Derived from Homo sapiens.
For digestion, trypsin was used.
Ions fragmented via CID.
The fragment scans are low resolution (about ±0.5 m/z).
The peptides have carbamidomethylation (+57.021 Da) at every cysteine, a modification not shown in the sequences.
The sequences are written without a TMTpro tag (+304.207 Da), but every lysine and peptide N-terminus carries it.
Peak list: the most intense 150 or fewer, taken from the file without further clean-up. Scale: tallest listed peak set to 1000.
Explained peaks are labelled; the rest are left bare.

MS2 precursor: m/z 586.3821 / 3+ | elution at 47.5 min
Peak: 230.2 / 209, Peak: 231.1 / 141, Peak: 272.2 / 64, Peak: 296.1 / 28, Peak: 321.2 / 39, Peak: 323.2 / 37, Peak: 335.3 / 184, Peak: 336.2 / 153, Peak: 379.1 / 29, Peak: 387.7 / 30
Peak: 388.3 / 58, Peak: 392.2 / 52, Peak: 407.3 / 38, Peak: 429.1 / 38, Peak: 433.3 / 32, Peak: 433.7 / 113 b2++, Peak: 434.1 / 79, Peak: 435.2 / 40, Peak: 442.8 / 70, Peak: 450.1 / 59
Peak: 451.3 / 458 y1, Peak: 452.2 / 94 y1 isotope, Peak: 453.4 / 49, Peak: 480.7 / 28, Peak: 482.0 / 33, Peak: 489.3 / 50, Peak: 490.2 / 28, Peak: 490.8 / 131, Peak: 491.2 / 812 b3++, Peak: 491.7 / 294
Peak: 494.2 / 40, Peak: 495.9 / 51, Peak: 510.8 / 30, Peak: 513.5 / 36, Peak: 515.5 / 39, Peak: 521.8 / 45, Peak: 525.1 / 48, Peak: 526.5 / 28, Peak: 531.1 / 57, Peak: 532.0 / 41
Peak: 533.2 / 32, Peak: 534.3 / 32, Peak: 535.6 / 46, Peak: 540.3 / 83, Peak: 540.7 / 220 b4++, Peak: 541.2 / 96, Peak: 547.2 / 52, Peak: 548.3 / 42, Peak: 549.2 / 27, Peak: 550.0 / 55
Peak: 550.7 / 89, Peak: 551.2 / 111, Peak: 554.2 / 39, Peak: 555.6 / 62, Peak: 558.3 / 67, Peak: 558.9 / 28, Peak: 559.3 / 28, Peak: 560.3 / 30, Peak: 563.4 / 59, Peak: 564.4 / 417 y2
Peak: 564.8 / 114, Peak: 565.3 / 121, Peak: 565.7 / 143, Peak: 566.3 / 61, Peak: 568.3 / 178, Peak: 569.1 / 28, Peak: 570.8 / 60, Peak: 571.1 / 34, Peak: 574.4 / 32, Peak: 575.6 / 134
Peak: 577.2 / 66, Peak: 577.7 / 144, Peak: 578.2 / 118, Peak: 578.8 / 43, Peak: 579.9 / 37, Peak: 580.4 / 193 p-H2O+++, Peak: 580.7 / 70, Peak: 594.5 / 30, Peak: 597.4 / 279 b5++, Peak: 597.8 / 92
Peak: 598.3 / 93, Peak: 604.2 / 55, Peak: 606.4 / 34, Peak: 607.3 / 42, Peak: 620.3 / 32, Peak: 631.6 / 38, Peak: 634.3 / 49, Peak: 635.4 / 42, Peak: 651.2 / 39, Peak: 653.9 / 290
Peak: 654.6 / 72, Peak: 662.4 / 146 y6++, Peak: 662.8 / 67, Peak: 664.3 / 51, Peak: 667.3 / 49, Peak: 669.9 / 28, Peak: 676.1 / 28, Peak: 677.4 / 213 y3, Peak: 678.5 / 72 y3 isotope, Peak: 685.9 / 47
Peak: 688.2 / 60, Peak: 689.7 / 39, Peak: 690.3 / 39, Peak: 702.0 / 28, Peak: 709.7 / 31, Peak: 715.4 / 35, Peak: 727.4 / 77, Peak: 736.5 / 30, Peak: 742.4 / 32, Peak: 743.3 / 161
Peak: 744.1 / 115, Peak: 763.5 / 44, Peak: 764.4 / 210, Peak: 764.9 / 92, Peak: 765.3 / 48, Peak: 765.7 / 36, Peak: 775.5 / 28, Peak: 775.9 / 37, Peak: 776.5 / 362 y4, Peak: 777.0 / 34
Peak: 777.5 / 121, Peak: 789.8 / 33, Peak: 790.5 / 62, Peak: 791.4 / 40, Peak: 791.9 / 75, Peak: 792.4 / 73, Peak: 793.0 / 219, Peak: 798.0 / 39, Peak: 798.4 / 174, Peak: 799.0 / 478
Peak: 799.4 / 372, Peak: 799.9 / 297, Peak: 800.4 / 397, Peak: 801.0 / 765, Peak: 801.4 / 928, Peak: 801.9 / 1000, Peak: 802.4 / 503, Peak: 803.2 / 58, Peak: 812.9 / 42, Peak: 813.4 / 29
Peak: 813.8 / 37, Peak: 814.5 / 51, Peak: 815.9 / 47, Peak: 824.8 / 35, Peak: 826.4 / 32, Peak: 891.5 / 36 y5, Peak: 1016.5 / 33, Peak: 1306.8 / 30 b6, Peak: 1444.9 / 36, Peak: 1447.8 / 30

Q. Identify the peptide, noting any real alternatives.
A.
- EKDVLIK	98%

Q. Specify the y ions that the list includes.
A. y1, y2, y3, y4, y5 and y6.

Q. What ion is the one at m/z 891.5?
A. It is y5 at m/z 891.5: the last 5 residues (DVLIK), charge 1+.

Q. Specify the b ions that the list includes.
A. b2, b3, b4, b5 and b6.

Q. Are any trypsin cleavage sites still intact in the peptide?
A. The sequence shows 1: after K2.